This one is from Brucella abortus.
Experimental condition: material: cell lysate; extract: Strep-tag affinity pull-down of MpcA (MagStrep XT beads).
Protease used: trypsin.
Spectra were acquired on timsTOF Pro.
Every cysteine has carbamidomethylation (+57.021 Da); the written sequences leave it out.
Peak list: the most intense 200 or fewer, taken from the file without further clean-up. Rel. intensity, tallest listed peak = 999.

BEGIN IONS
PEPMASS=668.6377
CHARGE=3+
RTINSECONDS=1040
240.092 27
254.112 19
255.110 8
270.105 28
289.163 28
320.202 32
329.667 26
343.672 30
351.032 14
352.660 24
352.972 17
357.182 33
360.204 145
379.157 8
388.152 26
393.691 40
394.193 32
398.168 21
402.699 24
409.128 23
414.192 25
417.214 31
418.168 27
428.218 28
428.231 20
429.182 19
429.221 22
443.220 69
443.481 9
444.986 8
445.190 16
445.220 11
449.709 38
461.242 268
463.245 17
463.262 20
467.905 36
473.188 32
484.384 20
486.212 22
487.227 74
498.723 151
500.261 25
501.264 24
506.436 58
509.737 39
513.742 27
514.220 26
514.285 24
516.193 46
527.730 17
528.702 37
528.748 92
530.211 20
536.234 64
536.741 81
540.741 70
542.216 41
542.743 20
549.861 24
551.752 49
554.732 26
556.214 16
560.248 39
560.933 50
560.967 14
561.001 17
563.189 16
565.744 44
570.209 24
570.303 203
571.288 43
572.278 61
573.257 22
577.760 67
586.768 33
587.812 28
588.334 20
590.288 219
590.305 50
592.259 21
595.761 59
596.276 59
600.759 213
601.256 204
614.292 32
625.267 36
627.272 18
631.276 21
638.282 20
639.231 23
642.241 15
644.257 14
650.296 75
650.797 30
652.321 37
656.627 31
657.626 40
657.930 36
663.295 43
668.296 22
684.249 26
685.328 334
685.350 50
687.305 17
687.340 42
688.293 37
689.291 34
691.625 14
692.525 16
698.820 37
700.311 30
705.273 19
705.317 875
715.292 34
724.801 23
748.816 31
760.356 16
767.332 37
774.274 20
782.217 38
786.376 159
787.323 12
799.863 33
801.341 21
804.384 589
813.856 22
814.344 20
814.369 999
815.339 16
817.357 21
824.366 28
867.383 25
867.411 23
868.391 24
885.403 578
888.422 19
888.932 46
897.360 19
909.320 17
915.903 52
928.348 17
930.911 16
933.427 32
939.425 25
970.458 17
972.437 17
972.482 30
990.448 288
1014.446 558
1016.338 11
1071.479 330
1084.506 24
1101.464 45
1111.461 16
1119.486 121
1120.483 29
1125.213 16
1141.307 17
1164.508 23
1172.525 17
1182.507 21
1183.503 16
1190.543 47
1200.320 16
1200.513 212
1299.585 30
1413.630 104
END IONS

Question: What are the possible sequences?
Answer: RAEAAADEAEGEVDETANR
Reliability: 0.99

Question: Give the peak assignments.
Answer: 289.163 (y2 +NR), 360.204 (y3 +A), 461.242 (y4 +T), 590.288 (y5 +E), 705.317 (y6 +D), 804.384 (y7 +V), 402.699 (y7(2+)), 933.427 (y8 +E), 990.448 (y9 +G), 1119.486 (y10 +E), 560.248 (y10(2+)), 1190.543 (y11 +A), 595.761 (y11(2+)), 824.366 (y16(2+)), 357.182 (b3 +RAE), 428.218 (b4 +A), 570.303 (b6 +AA), 685.328 (b7 +D), 814.369 (b8 +E), 885.403 (b9 +A), 1014.446 (b10 +E), 1071.479 (b11 +G), 536.234 (b11(2+)), 1200.513 (b12 +E), 600.759 (b12(2+)), 1299.585 (b13 +V), 650.296 (b13(2+)), 572.278 (y5-H2O), 573.257 (y5-NH3), 687.305 (y6-H2O), 688.293 (y6-NH3), 786.376 (y7-H2O), 393.691 (y7-H2O(2+)), 972.437 (y9-H2O), 1101.464 (y10-H2O), 1172.525 (y11-H2O), 586.768 (y11-H2O(2+)), 915.903 (y18-NH3(2+)), 867.383 (b9-H2O), 498.723 (b10-H2O(2+)), 527.730 (b11-NH3(2+)), 1182.507 (b12-H2O), 813.856 (b16-H2O(2+)), 814.344 (b16-NH3(2+)), 445.190 (int VDET), 473.188 (int EVDE), 394.193 (y7-H2O(2+) 13C), 536.741 (b11(2+) 13C), 601.256 (b12(2+) 13C), 650.797 (b13(2+) 13C), 689.291 (y6-NH3 13C), 868.391 (b9-H2O 13C), 1120.483 (y10 13C), 1183.503 (b12-H2O 13C)

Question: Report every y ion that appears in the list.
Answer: y2, y3, y4, y5, y6, y7, y8, y9, y10, y11 and y16.